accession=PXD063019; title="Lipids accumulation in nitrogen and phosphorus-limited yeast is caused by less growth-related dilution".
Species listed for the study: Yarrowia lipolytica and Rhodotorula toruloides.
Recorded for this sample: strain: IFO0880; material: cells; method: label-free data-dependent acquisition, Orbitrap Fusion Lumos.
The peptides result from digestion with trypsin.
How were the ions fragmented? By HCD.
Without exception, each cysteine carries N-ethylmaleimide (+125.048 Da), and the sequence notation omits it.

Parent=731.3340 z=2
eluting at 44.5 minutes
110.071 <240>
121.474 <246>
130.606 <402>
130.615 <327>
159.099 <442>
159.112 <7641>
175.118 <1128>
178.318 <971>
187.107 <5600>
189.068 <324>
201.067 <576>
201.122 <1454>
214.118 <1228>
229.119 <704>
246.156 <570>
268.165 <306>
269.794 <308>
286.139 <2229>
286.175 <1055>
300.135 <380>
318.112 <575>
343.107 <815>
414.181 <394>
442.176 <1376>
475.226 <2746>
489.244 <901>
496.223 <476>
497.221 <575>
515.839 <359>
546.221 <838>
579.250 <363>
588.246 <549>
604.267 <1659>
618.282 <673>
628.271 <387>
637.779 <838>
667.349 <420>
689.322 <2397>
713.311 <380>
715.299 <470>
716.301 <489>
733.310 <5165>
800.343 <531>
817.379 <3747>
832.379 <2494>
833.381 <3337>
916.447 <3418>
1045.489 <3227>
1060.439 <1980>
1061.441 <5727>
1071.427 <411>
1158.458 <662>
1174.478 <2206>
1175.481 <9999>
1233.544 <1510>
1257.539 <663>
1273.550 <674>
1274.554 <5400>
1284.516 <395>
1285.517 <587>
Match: DLGMEVQAENEAR (secure)
Mods: none
Calculated monoisotopic mass: 1460.6566 Da
Intensity explained: 24%
Backbone bonds with an ion: 10 of 12
Measured neutral mass: 1460.653 Da
Peaks accounted for:
110.071 <240> [unassigned]
121.474 <246> [unassigned]
130.606 <402> [unassigned]
130.615 <327> [unassigned]
159.099 <442> [unassigned]
159.112 <7641> [unassigned]
175.118 <1128> [y1]
178.318 <971> [unassigned]
187.107 <5600> [unassigned]
189.068 <324> [unassigned]
201.067 <576> [unassigned]
201.122 <1454> [a2]
214.118 <1228> [unassigned]
229.119 <704> [b2]
246.156 <570> [y2]
268.165 <306> [unassigned]
269.794 <308> [unassigned]
286.139 <2229> [b3]
286.175 <1055> [unassigned]
300.135 <380> [unassigned]
318.112 <575> [GME internal]
343.107 <815> [unassigned]
414.181 <394> [unassigned]
442.176 <1376> [unassigned]
475.226 <2746> [unassigned]
489.244 <901> [y4]
496.223 <476> [unassigned]
497.221 <575> [unassigned]
515.839 <359> [unassigned]
546.221 <838> [b5]
579.250 <363> [unassigned]
588.246 <549> [unassigned]
604.267 <1659> [unassigned]
618.282 <673> [y5]
628.271 <387> [unassigned]
637.779 <838> [unassigned]
667.349 <420> [unassigned]
689.322 <2397> [y6]
713.311 <380> [unassigned]
715.299 <470> [unassigned]
716.301 <489> [unassigned]
733.310 <5165> [unassigned]
800.343 <531> [unassigned]
817.379 <3747> [y7]
832.379 <2494> [unassigned]
833.381 <3337> [unassigned]
916.447 <3418> [y8]
1045.489 <3227> [y9]
1060.439 <1980> [unassigned]
1061.441 <5727> [unassigned]
1071.427 <411> [unassigned]
1158.458 <662> [unassigned]
1174.478 <2206> [unassigned]
1175.481 <9999> [unassigned]
1233.544 <1510> [y11]
1257.539 <663> [unassigned]
1273.550 <674> [unassigned]
1274.554 <5400> [unassigned]
1284.516 <395> [unassigned]
1285.517 <587> [unassigned]
Further peaks fit a co-eluting peptide: SVVNCVEEGGGER, charge 2, m/z 730.33; its peaks: b2 at 187.11 | b3 at 286.18 | y5 at 475.23 | y6 at 604.27 | b5 at 628.27 | y7 at 733.31 | y8 at 832.38 | y9 at 1060.44 | y10 at 1174.48 | y11 at 1273.55